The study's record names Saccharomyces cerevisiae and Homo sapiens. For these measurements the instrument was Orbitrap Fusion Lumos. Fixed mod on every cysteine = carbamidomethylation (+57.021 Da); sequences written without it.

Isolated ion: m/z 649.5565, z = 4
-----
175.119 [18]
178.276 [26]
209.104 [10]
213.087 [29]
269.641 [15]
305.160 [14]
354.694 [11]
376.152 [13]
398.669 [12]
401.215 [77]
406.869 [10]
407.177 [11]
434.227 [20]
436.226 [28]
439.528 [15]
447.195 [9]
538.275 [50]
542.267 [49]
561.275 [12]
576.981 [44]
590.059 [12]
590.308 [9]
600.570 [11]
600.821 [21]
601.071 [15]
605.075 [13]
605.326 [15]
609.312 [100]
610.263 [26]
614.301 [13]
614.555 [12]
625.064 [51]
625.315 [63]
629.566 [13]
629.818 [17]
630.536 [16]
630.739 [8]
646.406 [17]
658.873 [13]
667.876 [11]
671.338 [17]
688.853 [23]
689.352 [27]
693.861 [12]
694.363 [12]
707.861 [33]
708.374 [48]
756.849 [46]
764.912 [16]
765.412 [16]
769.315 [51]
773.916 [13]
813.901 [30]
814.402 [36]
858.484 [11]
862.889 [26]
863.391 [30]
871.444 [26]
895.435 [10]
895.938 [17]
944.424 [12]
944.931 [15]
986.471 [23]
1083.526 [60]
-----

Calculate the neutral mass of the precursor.
M = (m/z − 1.00728) × 4 = 2594.197 Da.

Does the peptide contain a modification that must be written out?
The answer is yes: phosphorylation on S4 and phosphorylation on S7.

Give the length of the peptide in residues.
Residue count: 22.

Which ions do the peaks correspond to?
y1 (175.119), y3 (401.215), y4 (538.275), y4(2+) (269.641), y5 (609.312), y5(2+) (305.160), y6 (708.374), y6(2+) (354.694), y7 (871.444), y7(2+) (436.226), y8 (986.471), y9 (1083.526), y9(2+) (542.267), y12(2+) (688.853), y15(3+) (576.981), b2 (209.104), b10(2+) (610.263), b10(3+) (407.177), b11(3+) (439.528), b13(2+) (756.849), b15(2+) (862.889), b16(2+) (944.424), b4-H3PO4 (434.227), b7-H3PO4 (769.315), b10-H3PO4(2+) (561.275), b13-H3PO4(2+) (707.861), b15-H3PO4(2+) (813.901), b16-H3PO4(2+) (895.435), precursor-H3PO4(4+) (625.064), internal PD (213.087), internal PDY (376.152), internal PRVPPV (646.406), internal PVPDYV (671.338), precursor-H3PO4(4+) isotope (625.315), y12(2+) isotope (689.352), b15-H3PO4(2+) isotope (814.402), b15(2+) isotope (863.391), b16-H3PO4(2+) isotope (895.938), b16(2+) isotope (944.931)

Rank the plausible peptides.
AHRS[Phospho]PAS[Phospho]PRVPPVPDYVAHPER (99%)

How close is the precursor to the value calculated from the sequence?
The calculated value is m/z 649.5559, and the resulting error is +0.9 ppm.

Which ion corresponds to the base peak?
m/z 609.312 is y5: the last 5 residues (AHPER), charge 1+.

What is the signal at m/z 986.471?
The ion at m/z 986.471 is y8, corresponding to the last 8 residues (DYVAHPER), charge 1+.

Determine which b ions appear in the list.
b2, b10, b11, b13, b15 and b16.